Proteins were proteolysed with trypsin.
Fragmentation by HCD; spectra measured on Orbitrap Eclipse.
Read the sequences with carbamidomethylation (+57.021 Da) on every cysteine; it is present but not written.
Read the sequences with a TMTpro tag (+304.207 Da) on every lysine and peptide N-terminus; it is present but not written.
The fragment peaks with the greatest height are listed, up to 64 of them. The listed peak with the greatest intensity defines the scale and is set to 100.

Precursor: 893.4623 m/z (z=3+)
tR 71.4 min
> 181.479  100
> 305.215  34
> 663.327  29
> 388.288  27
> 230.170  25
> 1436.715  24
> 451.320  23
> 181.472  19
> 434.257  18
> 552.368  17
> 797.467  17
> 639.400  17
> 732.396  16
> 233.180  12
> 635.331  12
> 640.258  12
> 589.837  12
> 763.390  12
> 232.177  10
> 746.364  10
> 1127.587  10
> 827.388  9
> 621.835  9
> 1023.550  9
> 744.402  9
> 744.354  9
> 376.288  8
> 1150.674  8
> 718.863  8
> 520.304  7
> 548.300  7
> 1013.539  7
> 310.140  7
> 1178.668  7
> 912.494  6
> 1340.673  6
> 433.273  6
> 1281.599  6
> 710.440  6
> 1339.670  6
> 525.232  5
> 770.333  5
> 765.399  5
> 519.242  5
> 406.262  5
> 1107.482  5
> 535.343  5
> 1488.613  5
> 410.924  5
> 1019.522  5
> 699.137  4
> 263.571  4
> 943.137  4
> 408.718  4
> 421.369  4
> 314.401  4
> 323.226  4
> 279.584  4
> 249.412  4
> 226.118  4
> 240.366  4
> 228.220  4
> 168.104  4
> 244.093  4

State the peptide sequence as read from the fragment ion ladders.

The precursor at m/z 893.4623, charge 3+, has a neutral mass of 2677.365 Da.

Reading from the C-terminal end, the y series starts at water plus a proton (19.018):
y1 451.320: +432.302 = K(+304.21)
y2 552.368: +101.048 = T
y3 639.400: +87.032 = S
y4 710.440: +71.040 = A
y5 797.467: +87.027 = S
y6 912.494: +115.027 = D
y7 1013.539: +101.045 = T
y8 1127.587: +114.048 = N
y10 1339.670: +212.083 = a gap that may be D + P (this step gives no order)
y11 1436.715: +97.045 = P
From the final y ion to the full peptide (MH+): 1241.66 = an unassigned stretch

From a start of one proton (1.007), the b ions read from the N-terminal end:
b1 434.257: +433.250 = E with the terminal +304.21
b2 548.300: +114.043 = N
b3 663.327: +115.027 = D

Between the cleavages of b 663.327 and y 1436.715, by the precursor mass: 579.34 = a gap that may be K(+304.21) + M(+15.99) (this step gives no order)

Sequence with mass gaps: END<579.34>P<212.083>NTDSASTK.

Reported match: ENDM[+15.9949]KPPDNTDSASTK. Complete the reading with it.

The gap of 579.34 is M[+15.9949]K[+304.2071], calculated 579.338.
The gap of 212.083 is PD, calculated 212.080.
The whole peptide comes to 2677.369 Da, against 2677.365 measured.

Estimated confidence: 99%
Fragment annotation:
- 305.215: whole tag
- 310.140: int PPD
- 406.262: a1
- 434.257: b1
- 451.320: y1
- 520.304: a2
- 525.232: int PPDNT
- 535.343: y2-NH3
- 548.300: b2
- 552.368: y2
- 621.835: b5++
- 635.331: a3
- 639.400: y3
- 640.258: int PPDNTD
- 663.327: b3
- 710.440: y4
- 718.863: y11++
- 746.364: b4-CH4SO
- 797.467: y5
- 912.494: y6
- 1013.539: y7
- 1127.587: y8
- 1178.668: b5-CH4SO
- 1339.670: y10
- 1340.673: y10 13C
- 1436.715: y11